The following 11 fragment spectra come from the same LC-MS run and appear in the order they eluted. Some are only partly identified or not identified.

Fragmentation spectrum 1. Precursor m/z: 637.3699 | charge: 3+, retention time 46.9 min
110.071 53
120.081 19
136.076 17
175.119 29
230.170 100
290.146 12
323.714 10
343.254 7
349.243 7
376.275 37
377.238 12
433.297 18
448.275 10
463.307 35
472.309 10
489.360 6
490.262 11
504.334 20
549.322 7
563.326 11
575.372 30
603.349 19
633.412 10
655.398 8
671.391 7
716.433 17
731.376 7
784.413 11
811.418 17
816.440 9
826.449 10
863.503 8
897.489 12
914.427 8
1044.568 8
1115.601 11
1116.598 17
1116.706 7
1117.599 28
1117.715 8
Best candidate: K(tmt)NMLFSGTNIAAGK(tmt) (probable, 85%); else (tmt)-KNMLFSGTNIAAGK(tmt) (unlikely, 10%)
Modified residues: a TMT 6/10/11-plex tag on K1 and a TMT 6/10/11-plex tag on K14
Molecular formula: C79[13C]8H146N20[15N]2O23S
Calculated mass: 1909.0861 Da
Cleavages seen: 8 of 13
Precursor neutral mass: 1909.088 Da
Marked peaks (first sequence):
* 120.081 = imm. F
* 230.170 = tag ion
* 376.275 = y1
* 433.297 = y2
* 472.309 = b2
* 504.334 = y3
* 575.372 = y4
* 603.349 = b3
* 716.433 = b4
* 863.503 = b5

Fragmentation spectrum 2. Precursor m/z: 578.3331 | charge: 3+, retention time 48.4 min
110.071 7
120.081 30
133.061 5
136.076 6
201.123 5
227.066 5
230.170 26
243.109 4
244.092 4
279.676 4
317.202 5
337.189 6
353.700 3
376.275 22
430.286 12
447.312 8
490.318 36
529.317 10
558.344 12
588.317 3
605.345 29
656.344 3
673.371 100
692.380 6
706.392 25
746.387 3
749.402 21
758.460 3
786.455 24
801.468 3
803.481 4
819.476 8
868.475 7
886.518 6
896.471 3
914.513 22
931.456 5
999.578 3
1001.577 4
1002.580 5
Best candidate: (tmt)-SLQDLQLTN(deam)NK(tmt) (confident, 99%)
Modified residues: a TMT 6/10/11-plex tag on the N-terminus, deamidation on N9 and a TMT 6/10/11-plex tag on K11
Molecular formula: C69[13C]8H131N17[15N]2O25
Calculated mass: 1731.9773 Da
Cleavages seen: 10 of 10
Protein: Lumican (Lum, P51885)
Protein positions: 138-148
Precursor neutral mass: 1731.977 Da
Marked peaks:
* 230.170 = tag ion
* 244.092 = internal QD
* 317.202 = b1
* 353.700 = y4^2
* 376.275 = y1
* 430.286 = b2
* 490.318 = y2
* 558.344 = b3
* 605.345 = y3
* 656.344 = b4-NH3
* 673.371 = b4
* 706.392 = y4
* 758.460 = a5
* 786.455 = b5
* 801.468 = y5-H2O
* 819.476 = y5
* 886.518 = a6
* 914.513 = b6

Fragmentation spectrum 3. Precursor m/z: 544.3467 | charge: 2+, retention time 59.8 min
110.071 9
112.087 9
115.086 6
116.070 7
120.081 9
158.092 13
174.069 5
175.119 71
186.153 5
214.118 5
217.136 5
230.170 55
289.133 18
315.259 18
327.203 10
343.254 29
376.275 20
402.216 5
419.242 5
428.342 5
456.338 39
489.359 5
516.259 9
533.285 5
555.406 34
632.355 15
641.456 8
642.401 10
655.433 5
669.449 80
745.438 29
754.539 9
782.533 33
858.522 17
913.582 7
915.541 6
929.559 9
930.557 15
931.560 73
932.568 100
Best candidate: (tmt)-LIVNLMR (confident, 98%)
Modified residues: a TMT 6/10/11-plex tag on the N-terminus
Molecular formula: C46[13C]4H91N12[15N]O11S
Calculated mass: 1086.6786 Da
Cleavages seen: 6 of 6
Precursor neutral mass: 1086.679 Da
Marked peaks:
* 112.087 = imm. R-NH3
* 158.092 = y1-NH3
* 175.119 = y1
* 214.118 = internal VN
* 230.170 = tag ion
* 289.133 = y2-NH3
* 315.259 = a1
* 327.203 = internal IVN
* 343.254 = b1
* 402.216 = y3-NH3
* 419.242 = y3
* 428.342 = a2
* 456.338 = b2
* 516.259 = y4-NH3
* 533.285 = y4
* 555.406 = b3
* 632.355 = y5
* 641.456 = a4
* 669.449 = b4
* 745.438 = y6
* 754.539 = a5
* 782.533 = b5
* 913.582 = b6

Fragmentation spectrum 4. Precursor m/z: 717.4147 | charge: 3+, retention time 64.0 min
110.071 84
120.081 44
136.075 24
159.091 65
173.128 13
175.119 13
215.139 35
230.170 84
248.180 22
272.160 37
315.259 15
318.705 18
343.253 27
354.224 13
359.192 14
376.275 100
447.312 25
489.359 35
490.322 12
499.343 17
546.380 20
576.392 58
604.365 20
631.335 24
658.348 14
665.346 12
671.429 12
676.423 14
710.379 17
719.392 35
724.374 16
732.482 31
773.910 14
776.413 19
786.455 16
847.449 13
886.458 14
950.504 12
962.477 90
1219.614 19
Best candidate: none found
Precursor neutral mass: 2149.222 Da

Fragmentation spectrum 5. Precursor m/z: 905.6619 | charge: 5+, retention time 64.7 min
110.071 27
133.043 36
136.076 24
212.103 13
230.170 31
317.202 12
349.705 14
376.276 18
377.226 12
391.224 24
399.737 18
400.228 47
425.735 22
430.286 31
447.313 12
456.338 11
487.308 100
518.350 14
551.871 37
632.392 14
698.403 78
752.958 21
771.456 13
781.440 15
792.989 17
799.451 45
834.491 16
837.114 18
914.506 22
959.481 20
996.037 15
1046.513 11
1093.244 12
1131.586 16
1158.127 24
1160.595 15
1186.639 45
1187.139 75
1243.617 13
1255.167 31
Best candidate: (tmt)-SLGPNTC(cam)SSN(deam)GSSLYFIHGPNLYC(cam)YSSIDK(tmt)LNAAK(tmt) (probable, 85%)
Modified residues: a TMT 6/10/11-plex tag on the N-terminus, carbamidomethylation on C7, deamidation on N10, carbamidomethylation on C24, a TMT 6/10/11-plex tag on K30 and a TMT 6/10/11-plex tag on K35
Molecular formula: C191[13C]12H314N47[15N]3O62S2
Calculated mass: 4523.2710 Da
Cleavages seen: 19 of 34
Protein: Hemopexin (Hpx, Q91X72)
Protein positions: 410-444
Precursor neutral mass: 4523.273 Da
Marked peaks:
* 110.071 = imm. H
* 133.043 = imm. C(cam)
* 136.076 = imm. Y
* 212.103 = internal PN
* 230.170 = tag ion
* 317.202 = b1
* 376.276 = y1
* 430.286 = b2
* 447.313 = y2
* 487.308 = b3
* 518.350 = y3
* 551.871 = y6^2
* 632.392 = y4
* 698.403 = b5
* 752.958 = y10^2
* 771.456 = a6
* 781.440 = b6-H2O
* 799.451 = b6
* 834.491 = y11^2
* 837.114 = y18^3
* 914.506 = y12^2
* 959.481 = b7
* 996.037 = y13^2
* 1046.513 = b8
* 1158.127 = y16^2
* 1186.639 = y17^2
* 1187.139 = y17^2 isotope
* 1255.167 = y18^2

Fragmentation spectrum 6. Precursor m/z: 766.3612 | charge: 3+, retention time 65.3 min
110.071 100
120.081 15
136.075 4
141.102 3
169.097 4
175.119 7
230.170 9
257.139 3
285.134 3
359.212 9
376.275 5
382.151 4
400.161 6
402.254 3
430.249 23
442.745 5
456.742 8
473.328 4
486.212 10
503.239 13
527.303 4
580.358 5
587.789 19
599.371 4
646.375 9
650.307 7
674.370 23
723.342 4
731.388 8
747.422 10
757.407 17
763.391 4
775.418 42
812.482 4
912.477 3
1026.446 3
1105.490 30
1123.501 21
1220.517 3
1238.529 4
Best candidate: unknown
Precursor neutral mass: 2296.062 Da

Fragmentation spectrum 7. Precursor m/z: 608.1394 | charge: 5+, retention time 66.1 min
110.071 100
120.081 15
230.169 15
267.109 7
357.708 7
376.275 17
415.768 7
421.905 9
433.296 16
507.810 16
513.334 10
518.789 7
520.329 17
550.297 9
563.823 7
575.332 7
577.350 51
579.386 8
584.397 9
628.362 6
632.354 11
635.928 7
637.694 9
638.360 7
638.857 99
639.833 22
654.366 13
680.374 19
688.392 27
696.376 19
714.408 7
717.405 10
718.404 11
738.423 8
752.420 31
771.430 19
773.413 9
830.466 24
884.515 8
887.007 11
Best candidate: (tmt)-ALANAAGHLDDLPGALSALSDLHAHK(tmt) (likely, 80%)
Precursor neutral mass: 3035.661 Da
Marked peaks:
* 110.071 = imm. H
* 230.169 = tag ion
* 376.275 = y1
* 513.334 = y2
* 518.789 = y7^2
* 575.332 = y8^2
* 639.833 = b11^2
* 654.366 = y10^2
* 696.376 = b12^2
* 773.413 = b14^2

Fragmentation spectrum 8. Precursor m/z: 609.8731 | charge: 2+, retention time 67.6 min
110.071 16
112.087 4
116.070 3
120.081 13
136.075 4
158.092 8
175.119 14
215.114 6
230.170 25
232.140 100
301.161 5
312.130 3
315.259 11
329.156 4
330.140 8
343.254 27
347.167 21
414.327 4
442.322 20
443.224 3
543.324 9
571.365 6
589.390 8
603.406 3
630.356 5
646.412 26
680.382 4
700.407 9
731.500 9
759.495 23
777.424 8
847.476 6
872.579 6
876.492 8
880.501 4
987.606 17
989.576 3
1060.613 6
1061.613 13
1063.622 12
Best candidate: (tmt)-LVFGLLN(deam)GR (confident, 99%)
Modified residues: a TMT 6/10/11-plex tag on the N-terminus and deamidation on N7
Molecular formula: C54[13C]4H96N13[15N]O14
Calculated mass: 1217.7335 Da
Cleavages seen: 8 of 8
Precursor neutral mass: 1217.732 Da
Marked peaks:
* 112.087 = imm. R-NH3
* 120.081 = imm. F
* 158.092 = y1-NH3
* 175.119 = y1
* 215.114 = y2-NH3
* 230.170 = tag ion
* 232.140 = y2
* 315.259 = a1
* 329.156 = y3-H2O
* 330.140 = y3-NH3
* 343.254 = b1
* 347.167 = y3
* 414.327 = a2
* 442.322 = b2
* 443.224 = y4-NH3
* 589.390 = b3
* 630.356 = y6
* 646.412 = b4
* 731.500 = a5
* 759.495 = b5
* 777.424 = y7
* 872.579 = b6
* 876.492 = y8
* 987.606 = b7

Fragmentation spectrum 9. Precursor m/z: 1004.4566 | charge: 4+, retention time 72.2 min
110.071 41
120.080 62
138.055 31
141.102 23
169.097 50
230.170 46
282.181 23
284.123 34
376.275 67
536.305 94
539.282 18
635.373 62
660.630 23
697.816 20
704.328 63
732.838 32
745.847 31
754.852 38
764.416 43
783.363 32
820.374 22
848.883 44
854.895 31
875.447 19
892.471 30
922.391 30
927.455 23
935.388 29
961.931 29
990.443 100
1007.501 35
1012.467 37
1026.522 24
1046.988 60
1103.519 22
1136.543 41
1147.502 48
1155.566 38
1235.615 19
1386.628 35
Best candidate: (tmt)-DASSYLMMEHVSGALSDLSFGEAPAAPQPSMSSEER selected as M+1 (possible, 60%)
Precursor neutral mass: 4013.797 Da (M+1 peak)
Marked peaks:
* 110.071 = imm. H
* 120.080 = imm. F
* 230.170 = tag ion
* 697.816 = b10^2
* 854.895 = b14^2
* 922.391 = y8
* 1012.467 = b17^2
* 1103.519 = b19-H2O^2
* 1147.502 = y10
* 1386.628 = y13

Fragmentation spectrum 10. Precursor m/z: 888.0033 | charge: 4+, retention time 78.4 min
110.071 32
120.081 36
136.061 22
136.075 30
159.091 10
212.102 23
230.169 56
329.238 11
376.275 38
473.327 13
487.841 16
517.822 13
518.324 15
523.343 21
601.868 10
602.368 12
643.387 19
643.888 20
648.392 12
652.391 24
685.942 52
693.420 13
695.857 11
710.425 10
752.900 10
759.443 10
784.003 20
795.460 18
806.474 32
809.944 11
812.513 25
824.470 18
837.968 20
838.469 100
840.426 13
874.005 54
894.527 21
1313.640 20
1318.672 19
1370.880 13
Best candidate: (tmt)-VVGYFVSGC(cam)DPTIMGIGPVPAIN(deam)GALK(tmt)K(tmt) (probable, 85%)
Modified residues: a TMT 6/10/11-plex tag on the N-terminus, carbamidomethylation on C9, deamidation on N23, a TMT 6/10/11-plex tag on K27 and a TMT 6/10/11-plex tag on K28
Molecular formula: C154[13C]12H269N34[15N]3O43S2
Calculated mass: 3547.9755 Da
Cleavages seen: 10 of 27
Protein: 3-ketoacyl-CoA thiolase, mitochondrial (Acaa2, Q8BWT1)
Protein positions: 279-306
Precursor neutral mass: 3547.984 Da
Marked peaks:
* 120.081 = imm. F
* 136.075 = imm. Y
* 230.169 = tag ion
* 329.238 = b1
* 376.275 = y1
* 487.841 = y5^2
* 648.392 = b4
* 685.942 = y9^2
* 784.003 = y11^2
* 795.460 = b5
* 812.513 = y12^2
* 894.527 = b6
* 1313.640 = b10
* 1370.880 = y9

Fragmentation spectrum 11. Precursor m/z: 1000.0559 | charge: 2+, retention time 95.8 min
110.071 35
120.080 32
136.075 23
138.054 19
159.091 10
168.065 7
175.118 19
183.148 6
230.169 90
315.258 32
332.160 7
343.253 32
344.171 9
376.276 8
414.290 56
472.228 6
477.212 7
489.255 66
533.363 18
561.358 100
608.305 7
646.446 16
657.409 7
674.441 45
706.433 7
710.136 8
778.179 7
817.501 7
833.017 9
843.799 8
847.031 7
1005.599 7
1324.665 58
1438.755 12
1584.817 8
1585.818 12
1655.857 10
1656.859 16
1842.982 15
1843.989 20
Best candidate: (tmt)-IAFIPFSYLIDQWR selected as M+1 (confident, 99%)
Modified residues: a TMT 6/10/11-plex tag on the N-terminus
Molecular formula: C96[13C]4H145N20[15N]O22
Calculated mass: 1997.0978 Da
Cleavages seen: 7 of 13
Protein: Angiotensin-converting enzyme (Ace, P09470)
Protein positions: 1065-1078
Precursor neutral mass: 1998.097 Da (M+1 peak)
Marked peaks:
* 120.080 = imm. F
* 136.075 = imm. Y
* 159.091 = imm. W
* 175.118 = y1
* 230.169 = tag ion
* 315.258 = a1
* 332.160 = internal PFS
* 343.253 = b1
* 344.171 = y2-NH3
* 414.290 = b2
* 472.228 = y3-NH3
* 489.255 = y3
* 533.363 = a3
* 561.358 = b3
* 608.305 = internal PFSYL
* 646.446 = a4
* 674.441 = b4
* 1005.599 = b7
* 1324.665 = y10
* 1584.817 = y12
* 1585.818 = y12 isotope
* 1655.857 = y13
* 1656.859 = y13 isotope

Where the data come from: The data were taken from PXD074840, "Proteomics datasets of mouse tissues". Organism(s): Mus musculus. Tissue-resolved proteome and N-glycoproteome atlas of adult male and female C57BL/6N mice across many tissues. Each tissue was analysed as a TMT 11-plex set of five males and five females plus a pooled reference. Experimental condition: strain: C57BL/6N; sex: male and female mixed in TMT set. Proteolysis: trypsin. The instrument in this experiment was Orbitrap Exploris 240; ions were fragmented by HCD.